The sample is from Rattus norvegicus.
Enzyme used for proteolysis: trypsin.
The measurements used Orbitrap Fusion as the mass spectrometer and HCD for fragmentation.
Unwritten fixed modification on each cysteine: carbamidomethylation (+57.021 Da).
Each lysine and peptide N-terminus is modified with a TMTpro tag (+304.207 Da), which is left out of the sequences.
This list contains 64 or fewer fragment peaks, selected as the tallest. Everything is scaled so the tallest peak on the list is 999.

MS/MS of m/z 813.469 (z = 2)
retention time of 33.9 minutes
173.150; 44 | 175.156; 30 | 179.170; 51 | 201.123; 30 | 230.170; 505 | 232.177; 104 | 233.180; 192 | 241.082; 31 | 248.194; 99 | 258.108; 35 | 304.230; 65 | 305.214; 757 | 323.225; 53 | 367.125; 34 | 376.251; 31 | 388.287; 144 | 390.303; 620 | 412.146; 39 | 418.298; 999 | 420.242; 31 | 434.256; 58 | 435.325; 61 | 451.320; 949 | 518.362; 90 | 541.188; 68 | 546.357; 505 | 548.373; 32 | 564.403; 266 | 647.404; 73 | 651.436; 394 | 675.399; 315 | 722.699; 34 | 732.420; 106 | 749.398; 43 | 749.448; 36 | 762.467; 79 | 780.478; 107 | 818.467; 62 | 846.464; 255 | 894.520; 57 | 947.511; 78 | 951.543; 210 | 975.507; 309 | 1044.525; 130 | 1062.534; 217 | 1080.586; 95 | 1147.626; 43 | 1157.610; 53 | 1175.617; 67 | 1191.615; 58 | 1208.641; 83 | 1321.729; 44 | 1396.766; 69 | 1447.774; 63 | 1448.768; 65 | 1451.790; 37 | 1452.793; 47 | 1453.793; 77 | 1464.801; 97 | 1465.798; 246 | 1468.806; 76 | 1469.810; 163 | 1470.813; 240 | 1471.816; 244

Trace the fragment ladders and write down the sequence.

Precursor m/z = 813.469, charge = 2+, neutral mass = 1624.923 Da.

y ions read from the C-terminal end; the starting point is water plus a proton (19.018):
y1 451.320: +432.302 = K(+304.21)
y2 564.403: +113.083 = L/I
y3 651.436: +87.033 = S
y4 780.478: +129.042 = E
y5 894.520: +114.042 = N
y6 951.543: +57.023 = G
y7 1080.586: +129.043 = E
y8 1208.641: +128.055 = Q
What is left from the last y ion to MH+: 417.29 = L/I with the terminal +304.21

Here is the b series, read from the N-terminus and starting from a proton (1.007):
b1 418.298: +417.291 = L/I with the terminal +304.21
b2 546.357: +128.059 = Q
b3 675.399: +129.042 = E
b4 732.420: +57.021 = G
b5 846.464: +114.044 = N
b6 975.507: +129.043 = E
b7 1062.534: +87.027 = S
b8 1175.617: +113.083 = L/I
Gap between the last b ion and the whole peptide (MH+, less water): 432.30 = K(+304.21)

Result: LQEGNESLK, 1624.928 Da (calculated). The ladders do not distinguish L from I.

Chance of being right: 99%
Identified fragments: 451.320 -> y1 | 564.403 -> y2 | 651.436 -> y3 | 780.478 -> y4 | 894.520 -> y5 | 951.543 -> y6 | 1080.586 -> y7 | 1208.641 -> y8 | 418.298 -> b1 | 546.357 -> b2 | 675.399 -> b3 | 732.420 -> b4 | 846.464 -> b5 | 975.507 -> b6 | 1062.534 -> b7 | 1175.617 -> b8 | 762.467 -> y4-H2O | 1191.615 -> y8-NH3 | 1044.525 -> b7-H2O | 1157.610 -> b8-H2O | 390.303 -> a1 | 518.362 -> a2 | 647.404 -> a3 | 818.467 -> a5 | 947.511 -> a6 | 1147.626 -> a8 | 201.123 -> int SL | 258.108 -> int QE | 305.214 -> intact tag